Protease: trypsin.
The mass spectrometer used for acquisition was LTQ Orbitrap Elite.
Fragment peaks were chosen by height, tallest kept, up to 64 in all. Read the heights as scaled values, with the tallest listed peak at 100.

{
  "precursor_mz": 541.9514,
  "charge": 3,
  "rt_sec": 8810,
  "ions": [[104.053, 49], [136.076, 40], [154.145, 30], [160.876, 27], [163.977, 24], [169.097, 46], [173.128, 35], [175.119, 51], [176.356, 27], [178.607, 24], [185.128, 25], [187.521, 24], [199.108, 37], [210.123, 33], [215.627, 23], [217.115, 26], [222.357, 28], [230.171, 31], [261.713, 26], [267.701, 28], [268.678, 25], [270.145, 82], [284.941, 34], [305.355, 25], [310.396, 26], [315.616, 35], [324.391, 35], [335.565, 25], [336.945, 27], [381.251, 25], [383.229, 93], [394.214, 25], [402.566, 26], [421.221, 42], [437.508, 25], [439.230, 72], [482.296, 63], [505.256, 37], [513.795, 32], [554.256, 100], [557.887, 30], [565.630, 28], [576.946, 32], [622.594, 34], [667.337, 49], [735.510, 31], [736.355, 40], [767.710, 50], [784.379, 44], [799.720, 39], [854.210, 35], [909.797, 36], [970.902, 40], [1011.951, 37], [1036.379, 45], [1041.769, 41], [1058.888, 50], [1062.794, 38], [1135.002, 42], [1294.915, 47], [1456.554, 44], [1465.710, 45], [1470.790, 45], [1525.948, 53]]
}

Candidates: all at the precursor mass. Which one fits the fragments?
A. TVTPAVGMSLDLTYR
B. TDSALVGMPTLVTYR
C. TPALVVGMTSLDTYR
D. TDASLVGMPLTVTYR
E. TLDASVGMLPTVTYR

Answer C: TPALVVGMTSLDTYR. Counting the matched b and y ions gives 3 for A, 2 for B, 8 for C, 2 for D and 2 for E.

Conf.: almost certain
Fragment annotation:
| m/z | ion |
|---|---|
| 175.119 | y1 |
| 439.230 | y3 |
| 554.256 | y4 |
| 667.337 | y5 |
| 199.108 | b2 |
| 270.145 | b3 |
| 383.229 | b4 |
| 482.296 | b5 |
| 421.221 | y3-H2O |
| 736.355 | y6-H2O |
| 381.251 | internal PALV |
| 104.053 | immonium M |
| 136.076 | immonium Y |